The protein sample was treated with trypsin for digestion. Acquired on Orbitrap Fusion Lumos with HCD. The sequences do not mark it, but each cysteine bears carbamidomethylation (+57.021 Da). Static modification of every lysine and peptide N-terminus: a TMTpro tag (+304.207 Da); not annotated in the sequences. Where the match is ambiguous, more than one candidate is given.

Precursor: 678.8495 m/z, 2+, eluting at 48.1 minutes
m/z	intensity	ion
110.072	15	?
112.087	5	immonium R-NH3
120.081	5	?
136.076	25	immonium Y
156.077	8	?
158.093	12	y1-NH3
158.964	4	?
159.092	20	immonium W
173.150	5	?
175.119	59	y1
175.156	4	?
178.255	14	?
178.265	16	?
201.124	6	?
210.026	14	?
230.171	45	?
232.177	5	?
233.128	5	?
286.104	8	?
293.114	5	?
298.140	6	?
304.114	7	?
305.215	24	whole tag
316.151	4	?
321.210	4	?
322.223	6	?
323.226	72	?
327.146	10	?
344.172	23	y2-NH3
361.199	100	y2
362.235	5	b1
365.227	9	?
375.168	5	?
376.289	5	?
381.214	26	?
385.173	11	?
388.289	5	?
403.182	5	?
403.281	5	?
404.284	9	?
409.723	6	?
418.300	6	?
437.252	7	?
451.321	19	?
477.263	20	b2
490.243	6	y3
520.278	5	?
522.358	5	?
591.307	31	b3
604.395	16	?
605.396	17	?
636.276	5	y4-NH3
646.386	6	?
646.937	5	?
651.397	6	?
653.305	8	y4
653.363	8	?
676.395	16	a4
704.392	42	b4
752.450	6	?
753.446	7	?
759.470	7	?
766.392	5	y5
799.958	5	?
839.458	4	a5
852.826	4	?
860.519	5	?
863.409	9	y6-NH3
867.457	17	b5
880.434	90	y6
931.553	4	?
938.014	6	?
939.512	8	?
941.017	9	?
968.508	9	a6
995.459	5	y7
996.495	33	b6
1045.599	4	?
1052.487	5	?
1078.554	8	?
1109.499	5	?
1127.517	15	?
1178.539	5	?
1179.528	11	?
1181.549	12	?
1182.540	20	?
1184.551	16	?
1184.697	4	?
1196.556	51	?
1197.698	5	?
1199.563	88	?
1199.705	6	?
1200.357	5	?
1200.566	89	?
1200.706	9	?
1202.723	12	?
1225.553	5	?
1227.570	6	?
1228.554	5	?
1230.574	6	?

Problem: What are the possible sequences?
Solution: GDNIYEWR
Conf.: almost certain